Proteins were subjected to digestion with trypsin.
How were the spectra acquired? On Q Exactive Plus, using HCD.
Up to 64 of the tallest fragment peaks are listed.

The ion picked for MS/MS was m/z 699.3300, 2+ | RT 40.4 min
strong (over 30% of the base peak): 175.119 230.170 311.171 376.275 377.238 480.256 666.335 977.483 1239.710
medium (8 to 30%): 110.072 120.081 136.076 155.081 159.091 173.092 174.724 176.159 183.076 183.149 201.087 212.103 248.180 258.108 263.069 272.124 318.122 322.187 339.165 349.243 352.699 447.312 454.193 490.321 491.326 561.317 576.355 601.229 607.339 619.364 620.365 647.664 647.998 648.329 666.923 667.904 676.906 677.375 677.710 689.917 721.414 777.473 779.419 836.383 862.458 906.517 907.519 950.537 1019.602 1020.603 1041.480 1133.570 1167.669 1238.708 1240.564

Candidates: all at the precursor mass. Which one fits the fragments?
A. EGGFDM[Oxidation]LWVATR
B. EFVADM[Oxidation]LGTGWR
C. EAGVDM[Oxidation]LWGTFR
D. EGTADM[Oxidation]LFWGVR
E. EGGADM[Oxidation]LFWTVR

Option C: EAGVDM[Oxidation]LWGTFR. Tally of matched b and y ions: 1 for A, 1 for B, 8 for C, 1 for D and 2 for E.

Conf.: 0.99
Fragment annotation: {"666.335": "y5", "480.256": "y4", "175.119": "y1", "977.483": "y8-CH4SO", "183.076": "b2-H2O", "159.091": "immonium W", "779.419": "y6", "173.092": "a2", "258.108": "b3", "454.193": "b5-H2O", "1041.480": "y8", "862.458": "y7-CH4SO", "648.329": "y5-H2O", "272.124": "internal GVD", "322.187": "y2", "120.081": "immonium F", "1133.570": "y10-CH4SO", "201.087": "b2", "601.229": "b6-H2O", "339.165": "b4-H2O"}